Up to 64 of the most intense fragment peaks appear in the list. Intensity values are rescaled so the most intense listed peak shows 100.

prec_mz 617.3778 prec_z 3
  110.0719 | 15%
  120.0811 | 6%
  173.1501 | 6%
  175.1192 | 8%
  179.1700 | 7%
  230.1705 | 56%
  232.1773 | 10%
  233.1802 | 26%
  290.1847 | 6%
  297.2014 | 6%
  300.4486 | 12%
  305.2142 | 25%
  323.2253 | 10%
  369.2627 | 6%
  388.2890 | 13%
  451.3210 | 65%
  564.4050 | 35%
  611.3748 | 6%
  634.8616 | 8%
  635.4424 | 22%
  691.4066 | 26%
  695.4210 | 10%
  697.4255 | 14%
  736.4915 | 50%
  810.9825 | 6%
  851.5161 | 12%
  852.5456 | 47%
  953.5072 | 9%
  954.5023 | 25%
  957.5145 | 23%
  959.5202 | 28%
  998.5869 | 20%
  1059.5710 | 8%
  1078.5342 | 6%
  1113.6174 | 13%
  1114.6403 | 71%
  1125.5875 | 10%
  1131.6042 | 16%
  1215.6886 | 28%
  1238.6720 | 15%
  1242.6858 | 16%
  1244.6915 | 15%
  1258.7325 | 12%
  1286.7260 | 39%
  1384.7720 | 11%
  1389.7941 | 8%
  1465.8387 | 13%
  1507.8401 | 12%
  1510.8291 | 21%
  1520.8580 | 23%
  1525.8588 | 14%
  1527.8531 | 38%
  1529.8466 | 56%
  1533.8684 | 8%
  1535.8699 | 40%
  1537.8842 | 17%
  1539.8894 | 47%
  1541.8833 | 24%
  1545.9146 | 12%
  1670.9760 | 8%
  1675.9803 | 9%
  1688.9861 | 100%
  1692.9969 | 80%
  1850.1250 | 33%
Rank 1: [TMTpro]-K[TMTpro]DFDTALK[TMTpro]
Estimated confidence: 99%
Modifications: a TMTpro tag on the N-terminus, a TMTpro tag on K1 and a TMTpro tag on K8
Cleavages seen: 7 of 7
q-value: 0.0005
Organism: Homo sapiens
Neutral mass: 1849.112 Da
Stretches of unproven order: none
Assignments:
  110.0719 | 15% <?>
  120.0811 | 6% <F immonium>
  173.1501 | 6% <?>
  175.1192 | 8% <?>
  179.1700 | 7% <?>
  230.1705 | 56% <?>
  232.1773 | 10% <?>
  233.1802 | 26% <?>
  290.1847 | 6% <?>
  297.2014 | 6% <?>
  300.4486 | 12% <?>
  305.2142 | 25% <whole tag>
  323.2253 | 10% <?>
  369.2627 | 6% <b1 2+>
  388.2890 | 13% <?>
  451.3210 | 65% <y1>
  564.4050 | 35% <y2>
  611.3748 | 6% <parent-H2O 3+>
  634.8616 | 8% <b6-H2O 2+>
  635.4424 | 22% <y3>
  691.4066 | 26% <b7-H2O 2+>
  695.4210 | 10% <?>
  697.4255 | 14% <?>
  736.4915 | 50% <y4>
  810.9825 | 6% <?>
  851.5161 | 12% <y5>
  852.5456 | 47% <b2>
  953.5072 | 9% <?>
  954.5023 | 25% <?>
  957.5145 | 23% <?>
  959.5202 | 28% <?>
  998.5869 | 20% <y6>
  1059.5710 | 8% <?>
  1078.5342 | 6% <?>
  1113.6174 | 13% <y7>
  1114.6403 | 71% <b4>
  1125.5875 | 10% <?>
  1131.6042 | 16% <?>
  1215.6886 | 28% <b5>
  1238.6720 | 15% <?>
  1242.6858 | 16% <?>
  1244.6915 | 15% <?>
  1258.7325 | 12% <a6>
  1286.7260 | 39% <b6>
  1384.7720 | 11% <?>
  1389.7941 | 8% <?>
  1465.8387 | 13% <?>
  1507.8401 | 12% <?>
  1510.8291 | 21% <?>
  1520.8580 | 23% <?>
  1525.8588 | 14% <?>
  1527.8531 | 38% <?>
  1529.8466 | 56% <?>
  1533.8684 | 8% <?>
  1535.8699 | 40% <?>
  1537.8842 | 17% <?>
  1539.8894 | 47% <?>
  1541.8833 | 24% <?>
  1545.9146 | 12% <?>
  1670.9760 | 8% <?>
  1675.9803 | 9% <?>
  1688.9861 | 100% <?>
  1692.9969 | 80% <?>
  1850.1250 | 33% <parent>

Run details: Sample organism: Homo sapiens. Enzymatic digestion was performed using trypsin. For these measurements the instrument was Q Exactive HF-X. Note that fragments of known charge are reported as if singly charged.